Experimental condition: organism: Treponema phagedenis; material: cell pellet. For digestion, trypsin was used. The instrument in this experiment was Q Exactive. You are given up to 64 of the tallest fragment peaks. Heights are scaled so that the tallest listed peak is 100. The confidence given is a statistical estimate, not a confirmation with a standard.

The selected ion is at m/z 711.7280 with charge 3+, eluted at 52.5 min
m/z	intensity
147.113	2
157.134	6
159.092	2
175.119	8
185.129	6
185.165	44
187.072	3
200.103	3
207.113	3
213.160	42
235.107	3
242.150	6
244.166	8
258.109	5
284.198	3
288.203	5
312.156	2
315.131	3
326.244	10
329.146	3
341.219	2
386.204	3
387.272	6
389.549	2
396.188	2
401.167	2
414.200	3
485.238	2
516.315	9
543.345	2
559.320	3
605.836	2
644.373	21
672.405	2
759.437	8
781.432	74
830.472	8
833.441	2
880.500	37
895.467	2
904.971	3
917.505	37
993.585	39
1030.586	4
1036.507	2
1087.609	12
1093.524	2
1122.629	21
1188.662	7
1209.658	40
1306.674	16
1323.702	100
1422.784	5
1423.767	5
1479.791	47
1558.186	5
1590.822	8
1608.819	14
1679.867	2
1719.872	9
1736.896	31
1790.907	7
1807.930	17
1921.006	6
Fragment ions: 157.13 is internal-IA-CO, 175.12 is y1, 185.13 is internal-IA, 185.17 is a2, 187.07 is internal-EG, 200.10 is internal-AGA, 213.16 is b2, 242.15 is internal-IAG, 258.11 is internal-QE, 284.20 is internal-VIA, 288.20 is y2, 315.13 is internal-GAEG, 326.24 is b3, 329.15 is internal-AGAE, 341.22 is internal-VIAG, 387.27 is y3, 516.32 is y4, 644.37 is y5, 781.43 is y6, 880.50 is y7, 895.47 is y17-H2O++, 993.59 is y8, 1122.63 is y9, 1209.66 is y10, 1306.67 is y11-NH3, 1323.70 is y11, 1479.79 is y13, 1590.82 is y14-H2O, 1679.87 is y15, 1719.87 is y16-NH3, 1736.90 is y16, 1790.91 is y17-NH3, 1807.93 is y17, 1921.01 is y18
Top candidate: LVIAGAEGVNSELVHQEVIR, 0.99
PTMs: none
Elemental formula: C93H157N27O30
Intensity explained: 80%
Bonds covered: 16 of 19
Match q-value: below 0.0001
Stretches of unproven order: L1-V2, A6-E7, G8-V9